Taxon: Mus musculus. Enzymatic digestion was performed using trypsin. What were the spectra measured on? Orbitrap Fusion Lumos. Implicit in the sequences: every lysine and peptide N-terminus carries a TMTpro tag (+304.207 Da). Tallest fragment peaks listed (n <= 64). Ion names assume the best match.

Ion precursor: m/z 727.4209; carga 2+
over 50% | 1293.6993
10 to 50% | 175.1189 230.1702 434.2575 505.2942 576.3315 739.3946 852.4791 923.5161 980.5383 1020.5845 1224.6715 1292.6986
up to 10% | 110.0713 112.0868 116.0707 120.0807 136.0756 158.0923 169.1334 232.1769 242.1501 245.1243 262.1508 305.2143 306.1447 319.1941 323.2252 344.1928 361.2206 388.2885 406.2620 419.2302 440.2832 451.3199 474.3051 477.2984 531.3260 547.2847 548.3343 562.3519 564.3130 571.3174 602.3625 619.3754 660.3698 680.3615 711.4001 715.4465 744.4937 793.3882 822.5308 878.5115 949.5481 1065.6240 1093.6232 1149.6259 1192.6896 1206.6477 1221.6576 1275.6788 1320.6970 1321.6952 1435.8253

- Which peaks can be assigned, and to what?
  112.0868 immonium R-NH3, 136.0756 immonium Y, 158.0923 y1-NH3, 175.1189 y1, 242.1501 int(LAG), 245.1243 y2-NH3, 262.1508 y2, 305.2143 tag ion, 306.1447 int(AAY), 344.1928 y3-NH3, 361.2206 y3, 406.2620 a1, 419.2302 int(AAYL), 434.2575 b1, 474.3051 y4, 477.2984 a2, 505.2942 b2, 531.3260 y5, 548.3343 a3, 576.3315 b3, 602.3625 y6, 711.4001 a4, 715.4465 y7, 739.3946 b4, 852.4791 b5, 878.5115 y8, 923.5161 b6, 949.5481 y9, 980.5383 b7, 1020.5845 y10, 1065.6240 a8, 1093.6232 b8, 1192.6896 b9

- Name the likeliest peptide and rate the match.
  EAAYLAGLVSR (0.99)

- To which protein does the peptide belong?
  Heat shock 70 kDa protein 12B (Hspa12b, Q9CZJ2), residues 221 to 231.

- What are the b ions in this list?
  b1, b2, b3, b4, b5, b6, b7, b8 and b9.